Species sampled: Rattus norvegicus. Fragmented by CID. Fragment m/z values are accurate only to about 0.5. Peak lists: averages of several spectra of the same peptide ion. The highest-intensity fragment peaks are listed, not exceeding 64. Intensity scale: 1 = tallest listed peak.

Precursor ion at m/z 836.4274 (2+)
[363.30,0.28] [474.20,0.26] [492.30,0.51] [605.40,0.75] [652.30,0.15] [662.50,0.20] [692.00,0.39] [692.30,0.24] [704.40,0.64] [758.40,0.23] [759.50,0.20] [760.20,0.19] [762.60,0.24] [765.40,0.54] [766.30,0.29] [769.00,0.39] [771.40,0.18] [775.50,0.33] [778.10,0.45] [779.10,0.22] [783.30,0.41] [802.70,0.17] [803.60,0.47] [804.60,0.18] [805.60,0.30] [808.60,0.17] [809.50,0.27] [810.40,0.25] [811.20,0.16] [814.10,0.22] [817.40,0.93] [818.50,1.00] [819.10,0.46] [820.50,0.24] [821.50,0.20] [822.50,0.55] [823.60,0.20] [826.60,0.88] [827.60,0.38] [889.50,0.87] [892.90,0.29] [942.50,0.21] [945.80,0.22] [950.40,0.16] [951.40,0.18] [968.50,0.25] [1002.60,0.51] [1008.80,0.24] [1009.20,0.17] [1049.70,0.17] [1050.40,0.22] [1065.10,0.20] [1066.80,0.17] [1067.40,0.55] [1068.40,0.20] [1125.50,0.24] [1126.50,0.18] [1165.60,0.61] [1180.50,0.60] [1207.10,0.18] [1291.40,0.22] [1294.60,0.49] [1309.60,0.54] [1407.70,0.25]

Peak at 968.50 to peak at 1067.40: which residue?
The residue matching the gap of 98.90 is valine (V), residue mass 99.07.

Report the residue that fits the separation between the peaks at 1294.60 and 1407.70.
Here the gap is 113.10, a match for leucine or isoleucine (L/I) with its residue mass of 113.08.

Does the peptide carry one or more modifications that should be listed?
None to report.

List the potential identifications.
1) TYIEYLNAVIESEK (prob. 99%)

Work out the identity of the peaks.
363.30 [y3+], 474.20 [y4-H2O+], 492.30 [y4+], 605.40 [y5+], 652.30 [b5-H2O+], 704.40 [y6+], 758.40 [y7-NH3+], 765.40 [b6-H2O+], 766.30 [b6-H2O+ 13C], 775.50 [y7+], 783.30 [b6+], 889.50 [y8+], 950.40 [b8-H2O+], 951.40 [b8-NH3+], 968.50 [b8+], 1002.60 [y9+], 1050.40 [b9-NH3+], 1067.40 [b9+], 1068.40 [b9+ 13C], 1165.60 [y10+], 1180.50 [b10+], 1294.60 [y11+], 1309.60 [b11+], 1407.70 [y12+]